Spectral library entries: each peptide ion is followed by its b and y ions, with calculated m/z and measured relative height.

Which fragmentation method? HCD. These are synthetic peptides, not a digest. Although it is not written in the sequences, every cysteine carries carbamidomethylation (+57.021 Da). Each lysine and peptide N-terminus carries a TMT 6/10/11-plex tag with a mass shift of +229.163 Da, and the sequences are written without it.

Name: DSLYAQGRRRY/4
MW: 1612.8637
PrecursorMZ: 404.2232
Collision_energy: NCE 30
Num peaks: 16
302.839 8 y7³⁺
338.182 2 y2
345.197 18 b1
354.207 3 y5²⁺
357.193 23 y8³⁺
394.888 3 y9³⁺
418.236 11 y6²⁺
423.899 6 y10³⁺
432.229 100 b2
453.754 78 y7²⁺
478.271 1 b10³⁺
535.286 71 y8²⁺
545.313 51 b3
591.828 3 y9²⁺
635.344 2 y10²⁺
708.377 5 b4

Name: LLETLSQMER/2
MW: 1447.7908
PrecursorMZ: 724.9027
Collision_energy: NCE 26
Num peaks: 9
175.119 100 y1
304.162 6 y2
343.254 94 b1
435.202 6 y3
456.338 38 b2
563.261 6 y4
585.381 46 b3
650.293 17 y5
686.429 36 b4

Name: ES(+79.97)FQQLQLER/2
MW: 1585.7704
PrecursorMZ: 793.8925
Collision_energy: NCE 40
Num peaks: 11
175.119 100 y1
304.162 12 y2
359.213 56 b1
417.246 15 y3
545.304 10 y4
658.388 11 y5
786.447 11 y6
801.338 6 b4
914.505 7 y7
929.397 9 b5
1061.574 13 y8

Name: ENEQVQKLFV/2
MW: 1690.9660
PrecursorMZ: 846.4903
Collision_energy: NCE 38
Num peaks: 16
265.155 2 y2
359.213 36 b1
473.256 18 b2
602.298 32 b3
657.875 100 b7²⁺
714.417 59 b8²⁺
730.357 51 b4
735.497 20 y4
787.951 29 b9²⁺
829.425 33 b5
863.555 23 y5
957.484 28 b6
962.624 10 y6
1090.682 7 y7
1219.725 3 y8
1333.768 7 y9

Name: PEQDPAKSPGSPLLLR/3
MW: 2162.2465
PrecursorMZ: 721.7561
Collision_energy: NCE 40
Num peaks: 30
175.119 52 y1
288.203 5 y2
401.287 3 y3
456.266 24 b2
514.371 3 y4
584.324 15 b3
611.424 12 y5
612.853 16 b7²⁺
648.914 6 y10²⁺
656.369 15 b8²⁺
684.432 4 y11²⁺
698.456 3 y6
699.351 100 b4
732.959 80 y12²⁺
755.477 5 y7
776.922 17 b11²⁺
790.472 3 y13²⁺
796.404 2 b5
825.449 3 b12²⁺
852.530 33 y8
854.501 11 y14²⁺
867.441 6 b6
881.991 11 b13²⁺
919.023 2 y15²⁺
938.533 2 b14²⁺
939.562 25 y9
995.075 6 b15²⁺
1296.820 2 y10
1464.910 8 y12
1579.937 2 y13

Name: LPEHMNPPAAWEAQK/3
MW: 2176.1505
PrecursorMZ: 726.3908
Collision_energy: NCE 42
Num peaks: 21
343.254 72 b1
353.708 100 b4²⁺
376.276 44 y1
419.228 10 b5²⁺
440.307 5 b2
476.250 31 b6²⁺
504.334 26 y2
524.776 14 b7²⁺
565.314 2 y8²⁺
569.350 95 b3
575.371 40 y3
613.840 7 y9²⁺
704.414 22 y4
706.409 26 b4
837.449 5 b5
890.493 11 y5
951.492 10 b6
961.530 7 y6
1032.568 4 y7
1129.620 6 y8
1226.673 2 y9

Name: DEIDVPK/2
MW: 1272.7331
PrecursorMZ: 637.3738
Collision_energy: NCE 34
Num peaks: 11
345.197 33 b1
376.276 25 y1
473.328 100 y2
474.240 33 b2
572.397 44 y3
587.324 12 b3
687.424 10 y4
702.351 68 b4
800.508 5 y5
801.419 23 b5
929.551 4 y6

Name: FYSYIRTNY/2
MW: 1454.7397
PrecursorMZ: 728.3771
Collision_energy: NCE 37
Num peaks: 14
296.124 3 y2
377.239 42 b1
530.295 26 b6²⁺
540.302 28 b2
553.273 8 y4
580.819 7 b7²⁺
627.334 68 b3
637.840 19 b8²⁺
666.357 13 y5
790.397 100 b4
829.420 10 y6
903.481 46 b5
916.452 48 y7
1079.516 54 y8

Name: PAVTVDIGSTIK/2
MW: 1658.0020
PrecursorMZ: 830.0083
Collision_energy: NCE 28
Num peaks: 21
376.276 71 y1
398.260 46 b2
489.360 21 y2
497.328 79 b3
590.407 12 y3
598.376 33 b4
677.440 12 y4
697.445 29 b5
734.461 50 y5
812.472 100 b6
847.545 83 y6
925.556 25 b7
962.572 38 y7
982.577 8 b8
1061.640 21 y8
1069.609 4 b9
1162.688 42 y9
1170.657 8 b10
1261.756 12 y10
1283.741 8 b11
1332.794 4 y11

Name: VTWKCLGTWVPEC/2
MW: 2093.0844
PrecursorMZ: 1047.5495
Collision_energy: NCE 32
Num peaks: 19
179.048 8 y1
308.091 5 y2
329.239 7 b1
405.144 73 y3
430.286 4 b2
504.212 7 y4
616.366 2 b3
623.873 5 b6²⁺
652.383 7 b7²⁺
702.907 42 b8²⁺
795.947 87 b9²⁺
845.481 100 b10²⁺
958.529 8 b12²⁺
973.624 4 b4
1246.738 2 b6
1303.760 2 b7
1404.807 4 b8
1590.887 4 b9
1689.955 5 b10

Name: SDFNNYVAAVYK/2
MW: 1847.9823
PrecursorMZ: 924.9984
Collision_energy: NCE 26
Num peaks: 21
317.202 16 b1
376.276 100 y1
432.229 90 b2
539.339 98 y2
579.298 32 b3
638.407 40 y3
693.341 19 b4
709.445 49 y4
780.482 97 y5
807.383 30 b5
879.550 37 y6
970.447 52 b6
1042.613 15 y7
1069.515 77 b7
1140.552 38 b8
1156.656 15 y8
1211.589 51 b9
1270.699 25 y9
1310.658 54 b10
1417.768 42 y10
1473.721 32 b11

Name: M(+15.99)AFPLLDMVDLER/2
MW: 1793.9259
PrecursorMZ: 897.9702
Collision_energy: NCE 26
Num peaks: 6
175.119 50 y1
417.246 100 y3
595.311 100 b3
762.381 100 y6
1033.559 50 b7
1200.629 100 y10